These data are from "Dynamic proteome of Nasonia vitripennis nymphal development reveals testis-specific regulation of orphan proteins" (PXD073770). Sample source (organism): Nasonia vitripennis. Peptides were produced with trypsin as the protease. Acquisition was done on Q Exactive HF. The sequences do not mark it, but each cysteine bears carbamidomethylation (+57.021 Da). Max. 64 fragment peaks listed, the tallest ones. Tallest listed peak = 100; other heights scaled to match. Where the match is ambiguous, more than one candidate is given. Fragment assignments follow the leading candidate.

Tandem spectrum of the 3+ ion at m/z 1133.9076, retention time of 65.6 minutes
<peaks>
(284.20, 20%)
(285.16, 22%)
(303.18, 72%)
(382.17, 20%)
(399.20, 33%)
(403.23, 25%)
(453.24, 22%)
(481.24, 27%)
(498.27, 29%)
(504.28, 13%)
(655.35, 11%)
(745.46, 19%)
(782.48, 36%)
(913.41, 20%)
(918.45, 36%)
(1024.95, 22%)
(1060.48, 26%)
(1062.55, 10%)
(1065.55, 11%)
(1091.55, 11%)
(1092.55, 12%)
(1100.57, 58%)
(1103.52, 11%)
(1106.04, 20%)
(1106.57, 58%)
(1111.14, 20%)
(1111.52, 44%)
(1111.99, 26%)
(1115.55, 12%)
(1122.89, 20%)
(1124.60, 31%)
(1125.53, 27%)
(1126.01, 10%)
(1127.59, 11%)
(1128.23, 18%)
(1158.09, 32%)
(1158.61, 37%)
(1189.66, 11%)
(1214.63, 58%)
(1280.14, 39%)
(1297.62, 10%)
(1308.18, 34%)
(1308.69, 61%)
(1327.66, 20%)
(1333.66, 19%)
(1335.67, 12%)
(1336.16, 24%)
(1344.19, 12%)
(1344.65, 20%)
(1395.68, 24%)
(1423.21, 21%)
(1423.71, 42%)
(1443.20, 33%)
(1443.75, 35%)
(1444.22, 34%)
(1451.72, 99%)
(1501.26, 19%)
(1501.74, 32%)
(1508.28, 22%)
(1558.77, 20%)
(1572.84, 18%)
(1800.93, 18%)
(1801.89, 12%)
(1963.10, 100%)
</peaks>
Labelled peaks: y4 403.23, y5 +T 504.28, y7 +KI 745.46, y11 1189.66, y14 +VFH 1572.84, y16 +ID 1800.93, y20(2+) 1100.57, y21(2+) +D 1158.09, y22(2+) +L 1214.63, y23(2+) +M 1280.14, y24(2+) +Q 1344.19, y26(2+) +GT 1423.21, y27(2+) +G 1451.72, y28(2+) +V 1501.26, b3 +GNL 285.16, b4 +N 399.20, b5 +V 498.27, b21(2+) 1106.04, y12-18 1308.69, y12-17(2+) 655.35, y24-17(2+) 1335.67, y27-17(2+) 1443.20, b4-17 382.17, b5-17 481.24, precursor-17(3+) 1128.23, y24-17(2+) 13C 1336.16, y26(2+) 13C 1423.71
Peptide: GNLNVGGTQMLDANVDIDVFHSKNDKITANAK
Chance of being right: 90%
Molecular formula: C144H235N43O50S
Error: +3.6 ppm
Protein match: Apolipophorins (100120378, A0A7M7G5E8)
Location: 2230-2261
Precursor neutral mass: 3398.701 Da
Residues whose order the peaks leave open: G1-L3, G7-T8, A13-D16, I17-D18, V19-H21, S22-D25, K26-I27, A29-K32